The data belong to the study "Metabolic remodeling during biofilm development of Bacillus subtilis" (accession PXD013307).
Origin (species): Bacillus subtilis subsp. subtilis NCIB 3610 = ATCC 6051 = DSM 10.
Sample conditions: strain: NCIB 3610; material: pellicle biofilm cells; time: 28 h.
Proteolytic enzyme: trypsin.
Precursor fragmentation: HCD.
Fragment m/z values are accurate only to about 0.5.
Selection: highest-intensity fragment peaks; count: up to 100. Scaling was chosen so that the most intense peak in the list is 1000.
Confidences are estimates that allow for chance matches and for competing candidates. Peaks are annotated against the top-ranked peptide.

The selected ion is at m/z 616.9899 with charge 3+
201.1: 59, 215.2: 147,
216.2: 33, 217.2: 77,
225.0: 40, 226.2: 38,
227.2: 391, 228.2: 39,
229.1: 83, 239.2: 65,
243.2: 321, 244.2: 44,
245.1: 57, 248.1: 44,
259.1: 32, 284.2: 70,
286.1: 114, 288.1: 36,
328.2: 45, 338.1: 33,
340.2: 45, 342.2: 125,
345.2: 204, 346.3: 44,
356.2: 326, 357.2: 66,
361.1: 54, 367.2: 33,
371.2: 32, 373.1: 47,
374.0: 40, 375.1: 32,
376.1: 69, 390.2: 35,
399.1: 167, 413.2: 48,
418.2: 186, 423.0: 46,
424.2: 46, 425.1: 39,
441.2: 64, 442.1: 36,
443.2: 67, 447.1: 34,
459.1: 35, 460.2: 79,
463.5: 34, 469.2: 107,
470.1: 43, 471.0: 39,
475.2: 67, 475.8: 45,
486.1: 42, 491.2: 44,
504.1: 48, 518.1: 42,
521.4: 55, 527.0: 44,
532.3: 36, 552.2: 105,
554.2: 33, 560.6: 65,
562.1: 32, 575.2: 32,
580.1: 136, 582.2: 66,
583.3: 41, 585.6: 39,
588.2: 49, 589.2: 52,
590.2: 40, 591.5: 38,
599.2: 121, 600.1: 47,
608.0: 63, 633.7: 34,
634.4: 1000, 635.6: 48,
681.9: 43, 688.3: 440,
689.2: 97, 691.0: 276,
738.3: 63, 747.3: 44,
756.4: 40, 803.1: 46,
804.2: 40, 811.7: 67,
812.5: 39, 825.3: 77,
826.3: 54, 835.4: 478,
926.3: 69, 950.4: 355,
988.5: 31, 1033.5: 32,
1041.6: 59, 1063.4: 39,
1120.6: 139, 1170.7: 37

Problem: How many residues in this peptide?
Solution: It contains 16 residues.

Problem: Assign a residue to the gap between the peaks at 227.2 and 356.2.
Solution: Here the gap is 129.0, a match for glutamate (E) with its residue mass of 129.0.

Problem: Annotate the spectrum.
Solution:
| m/z | ion |
|---|---|
| 288.1 | y2 +LR |
| 345.2 | y3 +G |
| 460.2 | y4 +D |
| 688.3 | y6 +PM |
| 825.3 | y7 +H |
| 926.3 | y8 +T |
| 634.4 | y11²⁺ +PED |
| 691.0 | y12²⁺ +L |
| 747.3 | y13²⁺ +L |
| 227.2 | b2 +LL |
| 356.2 | b3 +E |
| 469.2 | b4 +L |
| 443.2 | y4-NH3 |
| 338.1 | b3-H2O |
| 357.2 | b3+i |
| 470.1 | b4+i |
| 689.2 | y6+i |

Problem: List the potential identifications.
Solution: {"LLELLPEDTHPMDGLR": "99%"}

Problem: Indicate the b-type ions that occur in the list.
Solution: b2, b3 and b4.